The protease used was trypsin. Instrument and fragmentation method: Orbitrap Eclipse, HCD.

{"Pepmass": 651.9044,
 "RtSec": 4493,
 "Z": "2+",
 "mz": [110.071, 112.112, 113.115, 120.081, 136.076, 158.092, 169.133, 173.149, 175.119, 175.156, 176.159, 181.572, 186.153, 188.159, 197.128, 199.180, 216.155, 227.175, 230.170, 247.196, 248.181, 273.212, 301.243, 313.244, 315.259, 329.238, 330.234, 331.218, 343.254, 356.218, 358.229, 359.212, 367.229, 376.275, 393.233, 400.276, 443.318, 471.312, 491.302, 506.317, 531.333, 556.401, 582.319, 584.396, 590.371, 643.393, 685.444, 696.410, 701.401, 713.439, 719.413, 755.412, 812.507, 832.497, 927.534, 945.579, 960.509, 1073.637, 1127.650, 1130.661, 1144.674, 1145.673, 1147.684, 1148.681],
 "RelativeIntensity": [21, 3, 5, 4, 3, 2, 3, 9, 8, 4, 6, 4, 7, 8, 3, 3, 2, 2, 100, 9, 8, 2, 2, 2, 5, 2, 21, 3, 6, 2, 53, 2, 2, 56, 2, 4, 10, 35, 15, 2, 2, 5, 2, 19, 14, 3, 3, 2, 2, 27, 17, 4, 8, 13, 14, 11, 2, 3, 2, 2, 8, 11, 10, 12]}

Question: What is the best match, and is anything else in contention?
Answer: [+229.1629]-QLIEVDK[+229.1629], 99%

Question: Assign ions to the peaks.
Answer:
199.180: internal-LI-CO
227.175: internal-LI
230.170: whole tag
330.234: a1
356.218: internal-LIE
358.229: b1
376.275: y1
443.318: a2
471.312: b2
491.302: y2
556.401: a3
584.396: b3
590.371: y3
643.393: parent-NH3++
685.444: a4
696.410: b4-NH3
701.401: y4-H2O
713.439: b4
719.413: y4
812.507: b5
832.497: y5
927.534: b6
945.579: y6

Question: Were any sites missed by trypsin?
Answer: Missed sites: 0.